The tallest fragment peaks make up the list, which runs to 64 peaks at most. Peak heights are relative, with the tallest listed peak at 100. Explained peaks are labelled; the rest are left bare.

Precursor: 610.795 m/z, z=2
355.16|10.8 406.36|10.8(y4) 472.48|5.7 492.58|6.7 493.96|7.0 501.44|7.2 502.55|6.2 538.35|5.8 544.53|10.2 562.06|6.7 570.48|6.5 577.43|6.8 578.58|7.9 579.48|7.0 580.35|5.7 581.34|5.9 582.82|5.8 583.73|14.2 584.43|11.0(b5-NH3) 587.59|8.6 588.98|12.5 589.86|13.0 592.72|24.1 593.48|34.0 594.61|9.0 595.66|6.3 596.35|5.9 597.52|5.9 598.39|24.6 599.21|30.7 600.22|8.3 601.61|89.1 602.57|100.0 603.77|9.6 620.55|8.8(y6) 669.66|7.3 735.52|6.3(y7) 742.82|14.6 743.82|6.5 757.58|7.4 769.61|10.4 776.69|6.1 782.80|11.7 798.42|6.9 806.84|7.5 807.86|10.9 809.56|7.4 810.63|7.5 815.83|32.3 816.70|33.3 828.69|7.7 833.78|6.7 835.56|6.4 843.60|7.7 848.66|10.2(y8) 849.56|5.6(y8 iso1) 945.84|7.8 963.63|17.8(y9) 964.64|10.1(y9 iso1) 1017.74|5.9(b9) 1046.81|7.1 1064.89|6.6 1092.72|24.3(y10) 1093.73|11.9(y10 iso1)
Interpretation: KEDLDVDMAGK
Est. probability: 99%
Intensity explained: 14%
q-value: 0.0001
Precursor neutral mass: 1219.575 Da
Order not shown by the fragments: V6-D7, M8-A9, G10-K11

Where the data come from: The biological source of the sample is Selaginella moellendorffii. Conditions of this sample: run type: fraction series; material: green tissue; extract: native protein extract, size exclusion chromatography; fraction: SEC fraction 20. Cleavage enzyme: trypsin. The data come from Orbitrap Fusion Lumos. Low-resolution MS/MS; allow 0.5 m/z on fragment masses.